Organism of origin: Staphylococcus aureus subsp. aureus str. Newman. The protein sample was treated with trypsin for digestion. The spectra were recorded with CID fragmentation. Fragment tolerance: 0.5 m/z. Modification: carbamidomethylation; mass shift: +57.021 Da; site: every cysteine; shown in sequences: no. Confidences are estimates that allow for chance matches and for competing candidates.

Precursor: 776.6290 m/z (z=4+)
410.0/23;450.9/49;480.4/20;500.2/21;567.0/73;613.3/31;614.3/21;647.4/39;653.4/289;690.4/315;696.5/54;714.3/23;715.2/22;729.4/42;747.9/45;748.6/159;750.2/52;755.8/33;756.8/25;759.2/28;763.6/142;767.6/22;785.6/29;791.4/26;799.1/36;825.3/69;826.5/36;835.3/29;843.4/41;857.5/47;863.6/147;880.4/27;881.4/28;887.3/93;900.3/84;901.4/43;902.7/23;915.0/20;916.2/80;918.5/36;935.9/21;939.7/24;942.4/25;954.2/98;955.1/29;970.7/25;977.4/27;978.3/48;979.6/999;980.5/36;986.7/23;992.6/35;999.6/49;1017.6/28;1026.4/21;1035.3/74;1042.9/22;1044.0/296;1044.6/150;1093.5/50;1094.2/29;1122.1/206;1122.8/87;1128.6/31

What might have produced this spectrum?
QNDSADTEGVEPTYHVLDLQNVLR(+10)EDK(+8) [confident]

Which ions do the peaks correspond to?
979.6 y16++, 690.4 y17-H2O+++, 1044.0 y17++, 653.4 y16+++, 1122.1 y19++, 748.6 y19+++, 863.6 b16-H2O++ or y22+++, 887.3 y23+++, 900.3 b9-H2O, 799.1 y13++

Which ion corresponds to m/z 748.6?
The peak at m/z 748.6 is the ion y19+++, which here means the last 19 residues (GVEPTYHVLDLQNVLREDK), charge 3+.

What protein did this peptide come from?
Aspartyl/glutamyl-tRNA(Asn/Gln) amidotransferase subunit C (gatC, A6QIC9), residues 41 to 67.